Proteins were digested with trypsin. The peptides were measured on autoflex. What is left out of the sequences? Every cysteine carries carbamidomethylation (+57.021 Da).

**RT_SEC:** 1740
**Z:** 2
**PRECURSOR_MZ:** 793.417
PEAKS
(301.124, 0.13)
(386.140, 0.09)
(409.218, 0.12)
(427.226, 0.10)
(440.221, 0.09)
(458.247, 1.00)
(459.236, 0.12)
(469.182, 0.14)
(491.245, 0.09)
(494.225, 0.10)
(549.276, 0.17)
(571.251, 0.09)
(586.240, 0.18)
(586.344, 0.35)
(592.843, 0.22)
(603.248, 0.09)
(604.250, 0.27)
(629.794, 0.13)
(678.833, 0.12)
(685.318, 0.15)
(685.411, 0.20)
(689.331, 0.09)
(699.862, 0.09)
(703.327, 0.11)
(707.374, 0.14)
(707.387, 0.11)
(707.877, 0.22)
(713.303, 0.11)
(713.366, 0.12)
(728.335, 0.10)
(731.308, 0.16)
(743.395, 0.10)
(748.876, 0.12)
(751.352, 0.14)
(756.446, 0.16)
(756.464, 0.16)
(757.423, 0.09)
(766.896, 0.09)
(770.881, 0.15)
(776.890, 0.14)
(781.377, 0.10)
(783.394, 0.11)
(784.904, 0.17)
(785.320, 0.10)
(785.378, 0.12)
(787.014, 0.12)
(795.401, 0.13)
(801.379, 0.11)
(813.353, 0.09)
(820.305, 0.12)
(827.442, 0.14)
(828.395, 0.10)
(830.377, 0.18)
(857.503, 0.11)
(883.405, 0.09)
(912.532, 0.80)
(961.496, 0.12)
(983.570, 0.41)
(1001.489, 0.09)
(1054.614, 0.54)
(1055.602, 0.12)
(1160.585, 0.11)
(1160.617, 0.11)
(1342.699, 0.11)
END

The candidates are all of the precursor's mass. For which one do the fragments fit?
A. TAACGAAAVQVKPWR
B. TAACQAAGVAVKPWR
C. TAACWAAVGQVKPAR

B
Matched b and y ions per candidate: 9 for A, 12 for B and 2 for C.

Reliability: almost certain, 99%
Ion assignments: {"b4-H2O": 386.140, "y3": 458.247, "y4": 586.344, "b6": 603.248, "y5": 685.411, "y13++": 707.374, "y13++ iso1": 707.877, "b8-H2O": 713.303, "b8": 731.308, "y6": 756.446, "parent-NH3++": 784.904, "b9-NH3": 813.353, "b9": 830.377, "b10-H2O": 883.405, "y8": 912.532, "y9": 983.570, "y10": 1054.614, "y12": 1342.699}